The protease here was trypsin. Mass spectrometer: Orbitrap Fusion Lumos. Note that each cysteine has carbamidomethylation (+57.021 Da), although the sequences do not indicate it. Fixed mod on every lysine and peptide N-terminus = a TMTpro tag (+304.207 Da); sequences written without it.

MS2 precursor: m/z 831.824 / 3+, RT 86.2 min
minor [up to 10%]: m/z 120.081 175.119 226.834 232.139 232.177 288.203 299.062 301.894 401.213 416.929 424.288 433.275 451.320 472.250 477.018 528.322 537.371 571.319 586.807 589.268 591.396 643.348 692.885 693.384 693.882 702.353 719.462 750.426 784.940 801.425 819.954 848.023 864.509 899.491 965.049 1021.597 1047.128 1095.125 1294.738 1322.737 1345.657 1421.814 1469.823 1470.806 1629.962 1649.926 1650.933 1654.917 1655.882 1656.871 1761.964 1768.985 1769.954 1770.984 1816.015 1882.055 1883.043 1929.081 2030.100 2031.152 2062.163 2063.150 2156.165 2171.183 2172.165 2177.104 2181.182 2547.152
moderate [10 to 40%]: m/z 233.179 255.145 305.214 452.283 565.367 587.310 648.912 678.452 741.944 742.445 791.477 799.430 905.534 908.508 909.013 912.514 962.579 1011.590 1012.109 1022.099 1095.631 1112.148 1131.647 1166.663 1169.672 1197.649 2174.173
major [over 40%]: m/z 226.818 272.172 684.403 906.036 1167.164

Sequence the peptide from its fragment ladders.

With m/z 831.824 and charge 3+, the precursor has a neutral mass of 2492.450 Da.

y-ion ladder, read starting at the C-terminus, from H2O plus a proton (19.018):
y1 175.119: +156.101 = R
y2 272.172: +97.053 = P
y3 401.213: +129.041 = E
y4 472.250: +71.037 = A
y5 571.319: +99.069 = V
y6 684.403: +113.084 = L/I
y7 799.430: +115.027 = D
y8 912.514: +113.084 = L/I
y9 1011.590: +99.076 = V
y11 1197.649: +186.059 = tentatively A + D, or E + G, order unknown
y12 1629.962: +432.313 = K(+304.21)
y14 1816.015: +186.053 = tentatively A + D, or E + G, order unknown
y15 1929.081: +113.066 = L/I
From the last y ion to the intact peptide (MH+): 564.38 = tentatively F + L/I, after taking off the terminal +304.21, order unknown

Here is the b series, read from the N-terminus and starting from a proton (1.007):
b1 452.283: +451.276 = F with the terminal +304.21
b2 565.367: +113.084 = L/I
b3 678.452: +113.085 = L/I
b5 864.509: +186.057 = tentatively A + D, or E + G, order unknown

Combined: FLL<gap 186.057>K<gap 186.059>VLDLVAEPR. These steps give only the mass of each gap. L is written for L/I.

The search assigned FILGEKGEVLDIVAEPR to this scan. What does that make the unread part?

186.057: GE, 186.064 by calculation
186.059: GE, 186.064 by calculation
The peptide's calculated mass is 2492.450 Da.

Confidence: 99%
Explained peaks:
Imm-F	120.08
y1	175.12
y2-NH3	255.15
y2	272.17
whole tag	305.21
y3	401.21
a1	424.29
b1	452.28
y4	472.25
a2	537.37
b2	565.37
y5	571.32
b6++	648.91
b3	678.45
y6	684.40
b8++	741.94
b8++ isotope	742.45
b9++	791.48
y7	799.43
b10++	848.02
b5	864.51
b11++	905.53
b11++ isotope	906.04
y14++	908.51
y14++ isotope	909.01
y8	912.51
y15++	965.05
y9	1011.59
y16++	1021.60
y16++ isotope	1022.10
b14++	1047.13
y11	1197.65
y12	1629.96
y14	1816.02
y15	1929.08